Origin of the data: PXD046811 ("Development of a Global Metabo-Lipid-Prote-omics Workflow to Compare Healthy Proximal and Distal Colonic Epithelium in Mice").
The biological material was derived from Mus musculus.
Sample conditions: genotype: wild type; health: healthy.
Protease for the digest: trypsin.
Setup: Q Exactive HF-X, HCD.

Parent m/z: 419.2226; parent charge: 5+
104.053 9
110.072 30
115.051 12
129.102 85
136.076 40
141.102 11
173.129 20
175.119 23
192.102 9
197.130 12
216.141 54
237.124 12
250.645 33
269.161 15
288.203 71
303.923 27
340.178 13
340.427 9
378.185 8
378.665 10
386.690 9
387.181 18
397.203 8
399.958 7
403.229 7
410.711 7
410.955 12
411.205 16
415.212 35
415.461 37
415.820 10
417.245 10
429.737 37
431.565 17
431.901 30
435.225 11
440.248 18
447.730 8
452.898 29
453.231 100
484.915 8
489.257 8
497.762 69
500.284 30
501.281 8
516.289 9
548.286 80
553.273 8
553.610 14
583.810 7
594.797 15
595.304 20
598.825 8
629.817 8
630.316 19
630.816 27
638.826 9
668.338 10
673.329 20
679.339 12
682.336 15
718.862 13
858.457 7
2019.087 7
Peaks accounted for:
mz,ion
288.203,y2
250.645,y4(2+)
110.072,imm H
500.284,y4
630.816,b11-NH3(2+)+i
175.119,y1
595.304,b10(2+)
673.329,b12-H2O(2+)
630.316,b11-NH3(2+)
682.336,b12(2+)
415.820,prec-NH3(5+)
638.826,b11(2+)
397.203,b10(3+)
629.817,b11-H2O(2+)
403.229,y3
Top hit: RQHSC[Carbamidomethyl]PRPAVSSTKPDIR [good]
Chemical formula: C86H146N32O27S
Precursor error: +0.5 ppm
Backbone bonds with an ion: 7 of 17
Protein: Nuclear cap-binding protein subunit 3 (Ncbp3, Q8BZR9)
Protein positions: 469-486
Precursor neutral mass: 2091.077 Da
Residues the ladder does not order: R1-V10, T13-K14